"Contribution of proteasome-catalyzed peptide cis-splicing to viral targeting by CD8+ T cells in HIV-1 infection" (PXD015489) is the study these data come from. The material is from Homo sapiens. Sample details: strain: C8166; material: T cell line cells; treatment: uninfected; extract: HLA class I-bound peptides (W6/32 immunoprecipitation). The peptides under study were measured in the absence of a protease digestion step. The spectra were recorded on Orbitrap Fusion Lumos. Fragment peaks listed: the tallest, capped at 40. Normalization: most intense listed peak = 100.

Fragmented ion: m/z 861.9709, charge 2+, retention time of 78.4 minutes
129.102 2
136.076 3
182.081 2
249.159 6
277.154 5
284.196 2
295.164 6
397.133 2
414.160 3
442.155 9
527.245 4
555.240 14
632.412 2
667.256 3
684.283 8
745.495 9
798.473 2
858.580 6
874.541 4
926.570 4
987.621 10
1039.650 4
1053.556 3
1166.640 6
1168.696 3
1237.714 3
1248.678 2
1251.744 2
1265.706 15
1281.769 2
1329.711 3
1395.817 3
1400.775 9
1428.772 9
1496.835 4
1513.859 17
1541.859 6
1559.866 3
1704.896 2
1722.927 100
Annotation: 136.076 imm(Y); 182.081 y1; 277.154 y2-H2O; 295.164 y2; 414.160 a4; 442.155 b4; 527.245 a5; 555.240 b5; 667.256 b6-NH3; 684.283 b6; 798.473 y6; 926.570 y7; 1039.650 y8; 1053.556 b9; 1166.640 b10; 1168.696 y9; 1237.714 a11; 1248.678 b11-NH3; 1265.706 b11; 1281.769 y10; 1395.817 y11; 1400.775 a12; 1428.772 b12; 1513.859 a13; 1541.859 b13; 1722.927 p
Sequences that fit: {"(pyro)-QTDNLELKKLVYLY": "confident, 99%"}
Chemical formula: C81H127N17O24 | Matched intensity: 81% | Backbone bonds with an ion: 11 of 13 | Neutral mass: 1721.927 Da